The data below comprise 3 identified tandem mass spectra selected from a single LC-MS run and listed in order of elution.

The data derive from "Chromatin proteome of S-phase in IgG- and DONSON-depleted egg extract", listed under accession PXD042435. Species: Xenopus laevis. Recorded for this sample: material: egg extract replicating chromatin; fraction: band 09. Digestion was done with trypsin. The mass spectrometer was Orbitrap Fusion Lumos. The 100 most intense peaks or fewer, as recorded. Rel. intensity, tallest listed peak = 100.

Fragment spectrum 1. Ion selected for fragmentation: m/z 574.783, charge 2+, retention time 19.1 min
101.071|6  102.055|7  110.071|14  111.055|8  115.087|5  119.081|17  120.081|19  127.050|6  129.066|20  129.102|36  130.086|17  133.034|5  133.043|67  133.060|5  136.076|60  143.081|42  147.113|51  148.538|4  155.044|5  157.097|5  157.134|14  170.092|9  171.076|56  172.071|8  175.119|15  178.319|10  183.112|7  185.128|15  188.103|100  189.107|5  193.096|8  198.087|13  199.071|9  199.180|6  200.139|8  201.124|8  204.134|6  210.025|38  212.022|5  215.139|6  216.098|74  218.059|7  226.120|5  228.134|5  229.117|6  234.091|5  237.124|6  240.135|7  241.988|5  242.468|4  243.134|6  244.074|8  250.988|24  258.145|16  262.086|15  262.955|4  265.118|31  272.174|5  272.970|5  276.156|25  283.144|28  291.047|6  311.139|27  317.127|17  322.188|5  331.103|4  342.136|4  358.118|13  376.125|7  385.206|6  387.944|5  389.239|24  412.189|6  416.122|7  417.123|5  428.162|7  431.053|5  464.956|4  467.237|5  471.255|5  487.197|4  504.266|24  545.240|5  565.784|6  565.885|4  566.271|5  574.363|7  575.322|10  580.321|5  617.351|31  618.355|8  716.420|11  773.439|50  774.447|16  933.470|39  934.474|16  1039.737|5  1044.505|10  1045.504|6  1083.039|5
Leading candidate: NTC[+57.0215]GVLDLEK (0.99)
Mods: carbamidomethylation on C3; Monoisotopic mass: 1147.5543 Da; Bond coverage: 8 of 9; Measured neutral mass: 1147.551 Da
Fragment annotation: imm E at 102.06, y1-H2O at 129.10, y1-NH3 at 130.09, imm C(cam) at 133.04, y1 at 147.11, a2 at 188.10, a2 M+1 at 189.11, b2-H2O at 198.09, b2-NH3 at 199.07, b2 at 216.10, y2-H2O at 258.15, y2 at 276.16, internal C[+57.0215]GV at 317.13, b3-H2O at 358.12, b3 at 376.13, internal GVLD at 385.21, y3 at 389.24, b4-NH3 at 416.12, y8^2 at 467.24, y4 at 504.27, precursor-H2O^2 at 565.78, precursor-NH3^2 at 566.27, y5 at 617.35, y5 M+1 at 618.36, y6 at 716.42, y7 at 773.44, y7 M+1 at 774.45, y8 at 933.47, y8 M+1 at 934.47

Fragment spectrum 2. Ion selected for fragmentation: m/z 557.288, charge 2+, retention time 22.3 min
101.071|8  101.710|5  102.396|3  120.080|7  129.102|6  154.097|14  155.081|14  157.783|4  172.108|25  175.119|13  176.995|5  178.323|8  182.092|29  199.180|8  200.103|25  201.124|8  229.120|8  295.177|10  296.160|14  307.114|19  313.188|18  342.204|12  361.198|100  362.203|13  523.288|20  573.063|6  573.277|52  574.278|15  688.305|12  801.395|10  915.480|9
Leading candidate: QALLDPDWR (0.99)
Mods: none; Monoisotopic mass: 1112.5615 Da; Bond coverage: 6 of 8; Measured neutral mass: 1112.561 Da
Fragment annotation: a1 at 101.07, a2 at 172.11, y1 at 175.12, b2-H2O at 182.09, b2 at 200.10, internal LD-CO at 201.12, internal LD at 229.12, b3-H2O at 295.18, b3-NH3 at 296.16, b3 at 313.19, internal LLD at 342.20, y2 at 361.20, y2 M+1 at 362.20, b5-H2O at 523.29, y4 at 573.28, y4 M+1 at 574.28, y5 at 688.31, y6 at 801.40

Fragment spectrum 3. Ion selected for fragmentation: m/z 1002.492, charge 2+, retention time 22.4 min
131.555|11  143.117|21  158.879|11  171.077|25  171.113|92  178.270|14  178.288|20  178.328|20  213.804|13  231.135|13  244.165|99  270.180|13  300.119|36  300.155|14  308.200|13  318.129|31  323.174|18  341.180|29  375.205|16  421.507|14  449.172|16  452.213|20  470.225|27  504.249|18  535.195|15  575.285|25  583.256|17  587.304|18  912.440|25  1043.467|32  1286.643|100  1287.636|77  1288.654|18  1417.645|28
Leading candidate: VAVSTEMPSQNTALAEMPK (0.90)
Mods: none; Monoisotopic mass: 2002.9704 Da; Bond coverage: 8 of 18; Measured neutral mass: 2002.969 Da
Fragment annotation: a2 at 143.12, b2 at 171.11, y2 at 244.17, b3 at 270.18, internal STE-H2O at 300.12, internal STE at 318.13, y3 at 375.21, internal STEM at 449.17, y4 at 504.25, y5 at 575.29, b6 at 587.30, y12 at 1286.64, y12 M+1 at 1287.64